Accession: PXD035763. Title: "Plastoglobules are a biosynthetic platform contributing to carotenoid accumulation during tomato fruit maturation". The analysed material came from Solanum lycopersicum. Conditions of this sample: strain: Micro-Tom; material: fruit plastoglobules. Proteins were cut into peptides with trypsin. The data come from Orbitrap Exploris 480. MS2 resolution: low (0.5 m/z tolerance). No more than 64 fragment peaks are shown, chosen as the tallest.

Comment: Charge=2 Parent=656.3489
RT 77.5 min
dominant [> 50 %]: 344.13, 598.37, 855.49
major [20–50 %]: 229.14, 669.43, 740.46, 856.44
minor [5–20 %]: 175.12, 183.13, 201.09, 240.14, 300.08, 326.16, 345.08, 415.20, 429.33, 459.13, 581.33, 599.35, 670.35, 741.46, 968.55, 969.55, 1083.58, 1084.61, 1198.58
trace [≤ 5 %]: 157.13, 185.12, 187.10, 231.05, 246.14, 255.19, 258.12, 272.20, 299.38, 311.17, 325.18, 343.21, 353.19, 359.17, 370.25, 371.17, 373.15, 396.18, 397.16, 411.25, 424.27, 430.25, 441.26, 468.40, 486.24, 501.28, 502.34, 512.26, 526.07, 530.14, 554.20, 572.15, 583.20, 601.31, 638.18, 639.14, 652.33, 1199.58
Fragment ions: 175.12 [y1 +R]; 246.14 [y2 +A]; 359.17 [y3 +I]; 430.25 [y4 +A]; 501.28 [y5 +A]; 598.37 [y6 +P]; 669.43 [y7 +A]; 740.46 [y8 +A]; 855.49 [y9 +D]; 968.55 [y10 +L]; 1083.58 [y11 +D]; 1198.58 [y12 +D]; 229.14 [b2 +LD]; 344.13 [b3 +D]; 572.15 [b5 +LD]; 157.13 [y1-H2O]; 581.33 [y6-NH3]; 652.33 [y7-NH3]; 326.16 [b3-H2O]; 554.20 [b5-H2O]; 201.09 [a2]; 429.33 [a4]; 599.35 [y6 M+1]; 670.35 [y7 M+1]; 741.46 [y8 M+1]; 856.44 [y9 M+1]; 969.55 [y10 M+1]; 1084.61 [y11 M+1]; 1199.58 [y12 M+1]
First choice: LDDLDAAPAAIAR, very high, 99%
Modifications: none | Theoretical neutral mass: 1310.6830 Da | Error: +0.2 ppm | Intensity explained: 79% | Source protein: Phosphoenolpyruvate carboxylase (ppc2, A0A3Q7HGM6) | Position in protein: 562-574 | Species: Solanum lycopersicum | Measured neutral mass: 1310.683 Da | Order not fixed by the main ion series: none